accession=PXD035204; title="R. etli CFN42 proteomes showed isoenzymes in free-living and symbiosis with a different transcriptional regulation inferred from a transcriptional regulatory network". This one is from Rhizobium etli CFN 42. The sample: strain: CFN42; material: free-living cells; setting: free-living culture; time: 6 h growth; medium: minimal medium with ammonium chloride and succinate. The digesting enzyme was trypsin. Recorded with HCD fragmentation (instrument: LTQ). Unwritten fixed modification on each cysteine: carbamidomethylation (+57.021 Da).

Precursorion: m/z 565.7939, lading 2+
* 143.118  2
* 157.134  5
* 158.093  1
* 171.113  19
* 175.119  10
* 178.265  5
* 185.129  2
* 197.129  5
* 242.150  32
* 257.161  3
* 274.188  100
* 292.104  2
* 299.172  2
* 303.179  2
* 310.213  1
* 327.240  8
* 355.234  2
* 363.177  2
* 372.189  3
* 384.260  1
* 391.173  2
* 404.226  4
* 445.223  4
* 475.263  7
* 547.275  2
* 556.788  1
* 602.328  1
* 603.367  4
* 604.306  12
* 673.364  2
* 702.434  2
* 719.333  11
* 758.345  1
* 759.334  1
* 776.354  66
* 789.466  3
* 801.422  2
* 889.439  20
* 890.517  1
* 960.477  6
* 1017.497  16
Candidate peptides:
#1 LGALGDEATQR [very high, 99%]
Formula: C46H79N15O18
Mass error: +0.4 ppm
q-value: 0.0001
From protein: Hypothetical conserved protein (RHE_CH02340, Q2K7R6)
Position in protein: 1392-1402
Taxon: Rhizobium etli
Precursor neutral mass: 1129.573 Da
Residues whose order the peaks leave open: none
Explained peaks: y1 +R = 175.119 | y2 +Q = 303.179 | y3 +T = 404.226 | y4 +A = 475.263 | y5 +E = 604.306 | y6 +D = 719.333 | y7 +G = 776.354 | y8 +L = 889.439 | y8^2+ = 445.223 | y9 +A = 960.477 | y10 +G = 1017.497 | b2 +LG = 171.113 | b3 +A = 242.150 | b4 +L = 355.234 | y1-NH3 = 158.093 | y7-H2O = 758.345 | y7-NH3 = 759.334 | a2 = 143.118 | a4 = 327.240 | precursor-H2O^2+ = 556.788 | int AL-CO = 157.134 | int AL = 185.129 | int GALG = 299.172